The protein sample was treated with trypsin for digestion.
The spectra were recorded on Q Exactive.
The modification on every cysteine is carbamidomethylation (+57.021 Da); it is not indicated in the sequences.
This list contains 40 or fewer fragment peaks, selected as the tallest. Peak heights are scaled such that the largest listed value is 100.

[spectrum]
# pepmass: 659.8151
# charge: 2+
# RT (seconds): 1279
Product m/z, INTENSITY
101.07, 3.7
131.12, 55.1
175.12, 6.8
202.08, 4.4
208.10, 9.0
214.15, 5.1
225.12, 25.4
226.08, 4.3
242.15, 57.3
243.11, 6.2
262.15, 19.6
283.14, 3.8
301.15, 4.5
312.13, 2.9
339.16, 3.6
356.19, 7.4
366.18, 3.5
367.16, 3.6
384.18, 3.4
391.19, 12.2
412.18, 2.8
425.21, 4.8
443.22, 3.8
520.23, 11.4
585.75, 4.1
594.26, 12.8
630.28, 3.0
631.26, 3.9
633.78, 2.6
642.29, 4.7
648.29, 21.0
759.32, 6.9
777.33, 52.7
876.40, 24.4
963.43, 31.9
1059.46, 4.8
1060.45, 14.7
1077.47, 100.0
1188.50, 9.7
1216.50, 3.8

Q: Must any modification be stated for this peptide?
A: None to report.

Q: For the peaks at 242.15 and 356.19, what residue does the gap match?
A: The gap equals 114.04 and corresponds to asparagine (N), which has a residue mass of 114.04.

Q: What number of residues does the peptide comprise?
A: 11 residues long.

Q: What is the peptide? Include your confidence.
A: LQNSVEQEESR
Reliability: firm

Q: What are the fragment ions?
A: 101.07 = immonium Q; 175.12 = y1; 202.08 = int(NS); 214.15 = a2; 225.12 = b2-NH3; 242.15 = b2; 243.11 = int(QN); 262.15 = y2; 283.14 = int(NSV-H2O); 301.15 = int(NSV); 339.16 = b3-NH3; 356.19 = b3; 391.19 = y3; 425.21 = b4-H2O; 443.22 = b4; 520.23 = y4; 594.26 = y10-H2O++; 630.28 = y5-H2O; 631.26 = y5-NH3; 648.29 = y5; 759.32 = y6-H2O; 777.33 = y6; 876.40 = y7; 963.43 = y8; 1059.46 = y9-H2O; 1060.45 = y9-NH3; 1077.47 = y9; 1188.50 = y10-NH3

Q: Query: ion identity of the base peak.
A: The peak at m/z 1077.47 comes from y9, that is, the last 9 residues (NSVEQEESR), charge 1+.

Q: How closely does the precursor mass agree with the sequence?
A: theoretical_mz=659.8153; error=-0.3 ppm.